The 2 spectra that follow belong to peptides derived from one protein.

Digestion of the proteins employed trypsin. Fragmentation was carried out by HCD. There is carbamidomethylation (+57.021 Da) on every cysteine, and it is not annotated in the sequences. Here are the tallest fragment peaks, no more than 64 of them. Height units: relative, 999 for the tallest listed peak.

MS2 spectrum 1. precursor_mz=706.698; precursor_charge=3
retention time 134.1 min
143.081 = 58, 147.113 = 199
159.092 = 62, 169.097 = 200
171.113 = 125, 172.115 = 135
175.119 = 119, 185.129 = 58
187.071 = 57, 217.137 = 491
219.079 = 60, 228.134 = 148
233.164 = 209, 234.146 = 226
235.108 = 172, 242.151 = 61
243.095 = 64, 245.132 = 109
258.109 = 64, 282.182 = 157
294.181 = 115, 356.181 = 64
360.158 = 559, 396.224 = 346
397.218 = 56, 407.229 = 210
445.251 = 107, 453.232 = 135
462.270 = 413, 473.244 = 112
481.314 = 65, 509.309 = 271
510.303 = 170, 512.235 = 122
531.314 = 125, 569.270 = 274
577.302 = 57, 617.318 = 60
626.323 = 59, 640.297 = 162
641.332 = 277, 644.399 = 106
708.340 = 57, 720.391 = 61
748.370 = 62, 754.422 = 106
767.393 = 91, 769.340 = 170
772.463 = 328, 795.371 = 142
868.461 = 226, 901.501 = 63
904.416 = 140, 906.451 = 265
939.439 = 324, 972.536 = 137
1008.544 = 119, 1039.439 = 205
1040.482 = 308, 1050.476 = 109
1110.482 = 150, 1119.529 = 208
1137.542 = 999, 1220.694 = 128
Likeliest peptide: MIDLPALNLPTGLEQYDSK
Est. probability: 99%
Identified fragments: y10 1137.542, b3 360.158, a2 217.137, int PALN 396.224, y8 939.439, y9 1040.482, b6 641.332, y10++ 569.270, int PALNL 509.309, y2 234.146, b8 868.461, y10-H2O 1119.529, int PA 169.097, y1 147.113, y6 769.340, y5 640.297, int LPA 282.182, int LN 228.134, int GL 171.113, y4 512.235, b4 473.244, b2 245.132, a4 445.251, b7 754.422, int EQ 258.109, int AL 185.129

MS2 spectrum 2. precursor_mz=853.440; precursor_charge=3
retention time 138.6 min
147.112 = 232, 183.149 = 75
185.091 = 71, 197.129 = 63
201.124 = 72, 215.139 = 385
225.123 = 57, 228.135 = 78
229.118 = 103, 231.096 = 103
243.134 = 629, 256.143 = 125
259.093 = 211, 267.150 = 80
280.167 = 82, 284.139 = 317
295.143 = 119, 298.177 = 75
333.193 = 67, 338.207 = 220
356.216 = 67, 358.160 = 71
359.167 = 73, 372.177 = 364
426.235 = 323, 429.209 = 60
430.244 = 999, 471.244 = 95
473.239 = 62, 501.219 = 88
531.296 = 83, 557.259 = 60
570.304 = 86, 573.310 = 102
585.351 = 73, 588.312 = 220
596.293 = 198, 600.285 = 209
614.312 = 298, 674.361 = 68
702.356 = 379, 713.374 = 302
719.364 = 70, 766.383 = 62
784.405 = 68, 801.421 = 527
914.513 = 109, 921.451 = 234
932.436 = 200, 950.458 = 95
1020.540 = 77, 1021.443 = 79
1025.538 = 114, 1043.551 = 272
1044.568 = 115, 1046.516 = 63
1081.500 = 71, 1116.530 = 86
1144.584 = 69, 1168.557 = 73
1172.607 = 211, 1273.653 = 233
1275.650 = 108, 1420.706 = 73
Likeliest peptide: EIIEEVPSIQFTEEIVNGTPWK
Est. probability: 99%
Identified fragments: y3 430.244, b2 243.134, y7 801.421, a2 215.139, y6 702.356, int IEE 372.177, int PSIQ 426.235, int PW 284.139, b6 713.374, b5 614.312, y9 1043.551, y11 1273.653, y1 147.112, y5 588.312, b3-H2O 338.207, y10 1172.607, int EE 259.093, b5-H2O 596.293, int PW-CO 256.143, y9-H2O 1025.538, y8 914.513, int EV 229.118, int TE 231.096, int IEEV 471.244, y5-H2O 570.304, y4 531.296, int PSI-H2O 280.167, int PSI 298.177, y12 1420.706, int SI 201.124, int EEV 358.160, int PS 185.091, y7-NH3 784.405, y2 333.193, b3 356.216, int VP 197.129, y13-NH3++ 766.383, b2-H2O 225.123

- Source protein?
  Protein BatD (B9G79_05395, A0A1Z3N6L3, Bdellovibrio bacteriovorus).

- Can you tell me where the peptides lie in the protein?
  EIIEEVPSIQFTEEIVNGTPWK (265-286), MIDLPALNLPTGLEQYDSK (391-409).

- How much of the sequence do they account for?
  41 of 661 residues, which is 6%.